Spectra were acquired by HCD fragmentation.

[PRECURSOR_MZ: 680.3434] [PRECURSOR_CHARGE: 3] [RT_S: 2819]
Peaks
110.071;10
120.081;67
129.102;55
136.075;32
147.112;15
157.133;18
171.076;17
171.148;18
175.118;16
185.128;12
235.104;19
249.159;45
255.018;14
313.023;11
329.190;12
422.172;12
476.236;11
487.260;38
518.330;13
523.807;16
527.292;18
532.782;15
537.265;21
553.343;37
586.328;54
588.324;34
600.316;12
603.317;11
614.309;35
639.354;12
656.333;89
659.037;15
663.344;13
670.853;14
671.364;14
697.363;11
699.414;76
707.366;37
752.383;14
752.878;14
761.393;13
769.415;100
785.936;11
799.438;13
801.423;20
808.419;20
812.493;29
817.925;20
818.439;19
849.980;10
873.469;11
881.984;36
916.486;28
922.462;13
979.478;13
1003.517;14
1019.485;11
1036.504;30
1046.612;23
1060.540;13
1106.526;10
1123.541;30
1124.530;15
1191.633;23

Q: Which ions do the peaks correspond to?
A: 769.415: b6 | 656.333: b5 | 120.081: immonium F | 129.102: y1-H2O | 707.366: y6 | 1123.541: y11 | 1036.504: y10 | 916.486: b7 | 537.265: y4 | 808.419: y7 | 527.292: b4 | 147.112: y1 | 1003.517: b8 | 752.383: b6-NH3 | 979.478: y9 | 922.462: y8 | 1060.540: b9 | 1019.485: y10-NH3

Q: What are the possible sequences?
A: RLEQELFSGGNTGINFEK
Probability correct: 99%

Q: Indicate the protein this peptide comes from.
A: ATP-dependent RNA helicase DDX3X (DDX3X, O00571), residues 145 to 162 (not unique: other genes encoding it, 1).